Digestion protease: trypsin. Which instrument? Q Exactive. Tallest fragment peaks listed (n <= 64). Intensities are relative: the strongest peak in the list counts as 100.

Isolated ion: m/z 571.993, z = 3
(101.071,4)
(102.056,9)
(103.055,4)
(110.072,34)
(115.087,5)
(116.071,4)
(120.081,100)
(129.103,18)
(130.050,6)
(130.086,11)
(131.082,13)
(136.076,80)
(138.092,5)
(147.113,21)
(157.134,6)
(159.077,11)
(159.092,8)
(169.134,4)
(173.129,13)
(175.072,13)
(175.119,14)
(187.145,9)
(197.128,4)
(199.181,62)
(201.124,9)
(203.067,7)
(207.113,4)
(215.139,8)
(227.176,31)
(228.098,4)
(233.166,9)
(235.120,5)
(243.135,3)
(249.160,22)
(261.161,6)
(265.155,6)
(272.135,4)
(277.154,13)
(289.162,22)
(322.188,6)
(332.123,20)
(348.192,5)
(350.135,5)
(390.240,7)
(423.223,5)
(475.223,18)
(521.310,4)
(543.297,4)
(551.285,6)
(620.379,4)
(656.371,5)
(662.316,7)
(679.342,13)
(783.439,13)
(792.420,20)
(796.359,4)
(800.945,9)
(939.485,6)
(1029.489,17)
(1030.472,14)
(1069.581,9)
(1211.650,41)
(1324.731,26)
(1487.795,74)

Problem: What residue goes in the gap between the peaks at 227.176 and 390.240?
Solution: With a residue mass of 163.063, tyrosine (Y) matches the gap of 163.064.

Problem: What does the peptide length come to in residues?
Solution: 15 amino acid residues.

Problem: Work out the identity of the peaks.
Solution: E immonium 102.056; Y immonium 136.076; y1 175.119; a2 199.181; b2 227.176; internal LY-CO 249.160; y2-NH3 272.135; internal LY 277.154; y2 289.162; internal YLA 348.192; b3 390.240; y4 475.223; b11++ 620.379; y14++ 800.945; y9 1069.581; y11 1211.650; y12 1324.731; y13 1487.795

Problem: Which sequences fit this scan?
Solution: ILYLAAPIRLDGENR
Certainty: 99%
Close rivals: n/a

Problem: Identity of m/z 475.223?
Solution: The signal at m/z 475.223 corresponds to y4, namely the last 4 residues (GENR), charge 1+.

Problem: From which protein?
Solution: Replicative helicase loader DnaI (dnaI, P06567), residues 294 to 308.

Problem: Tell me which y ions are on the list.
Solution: y1, y2, y4, y9, y11, y12, y13 and y14.